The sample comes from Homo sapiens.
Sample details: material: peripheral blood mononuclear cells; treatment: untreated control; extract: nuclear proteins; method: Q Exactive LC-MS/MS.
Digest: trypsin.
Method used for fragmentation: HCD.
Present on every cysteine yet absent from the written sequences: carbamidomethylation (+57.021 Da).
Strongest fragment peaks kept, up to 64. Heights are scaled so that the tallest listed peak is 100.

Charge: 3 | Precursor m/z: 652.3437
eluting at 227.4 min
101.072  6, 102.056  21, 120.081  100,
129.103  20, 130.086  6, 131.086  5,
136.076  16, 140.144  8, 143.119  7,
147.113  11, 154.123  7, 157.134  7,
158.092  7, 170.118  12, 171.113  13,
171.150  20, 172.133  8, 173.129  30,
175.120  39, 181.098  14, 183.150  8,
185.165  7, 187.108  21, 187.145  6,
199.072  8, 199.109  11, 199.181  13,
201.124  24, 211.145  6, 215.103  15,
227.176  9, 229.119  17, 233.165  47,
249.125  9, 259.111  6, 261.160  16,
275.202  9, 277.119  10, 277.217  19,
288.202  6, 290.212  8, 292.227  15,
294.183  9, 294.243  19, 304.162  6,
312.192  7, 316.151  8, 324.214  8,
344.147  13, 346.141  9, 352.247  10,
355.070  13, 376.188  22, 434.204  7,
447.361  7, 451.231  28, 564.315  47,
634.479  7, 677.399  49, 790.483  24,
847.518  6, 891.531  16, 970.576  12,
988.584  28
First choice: FIDVEFSEPTIILFER - very high
Molecular formula: C93H139N19O27
Error: +0.3 ppm
Share of listed intensity explained: 66%
Species: Homo sapiens
Labelled peaks:
101.072  6 [unassigned], 102.056  21 [imm(E)], 120.081  100 [imm(F)],
129.103  20 [unassigned], 130.086  6 [unassigned], 131.086  5 [unassigned],
136.076  16 [unassigned], 140.144  8 [unassigned], 143.119  7 [unassigned],
147.113  11 [unassigned], 154.123  7 [unassigned], 157.134  7 [unassigned],
158.092  7 [y1-NH3], 170.118  12 [unassigned], 171.113  13 [int(PT-CO)],
171.150  20 [unassigned], 172.133  8 [unassigned], 173.129  30 [unassigned],
175.120  39 [y1], 181.098  14 [int(PT-H2O)], 183.150  8 [unassigned],
185.165  7 [unassigned], 187.108  21 [int(DV-CO)], 187.145  6 [unassigned],
199.072  8 [unassigned], 199.109  11 [int(PT)], 199.181  13 [int(II-CO)],
201.124  24 [int(ID-CO)], 211.145  6 [unassigned], 215.103  15 [int(DV)],
227.176  9 [int(II)], 229.119  17 [int(ID)], 233.165  47 [a2],
249.125  9 [int(EF-CO)], 259.111  6 [int(EF-H2O)], 261.160  16 [b2],
275.202  9 [unassigned], 277.119  10 [int(EF)], 277.217  19 [unassigned],
288.202  6 [unassigned], 290.212  8 [unassigned], 292.227  15 [unassigned],
294.183  9 [int(PTI-H2O)], 294.243  19 [unassigned], 304.162  6 [y2],
312.192  7 [int(PTI)], 316.151  8 [unassigned], 324.214  8 [unassigned],
344.147  13 [int(DVE)], 346.141  9 [unassigned], 352.247  10 [unassigned],
355.070  13 [unassigned], 376.188  22 [b3], 434.204  7 [y3-NH3],
447.361  7 [unassigned], 451.231  28 [y3], 564.315  47 [y4],
634.479  7 [unassigned], 677.399  49 [y5], 790.483  24 [y6],
847.518  6 [unassigned], 891.531  16 [y7], 970.576  12 [y8-H2O],
988.584  28 [y8]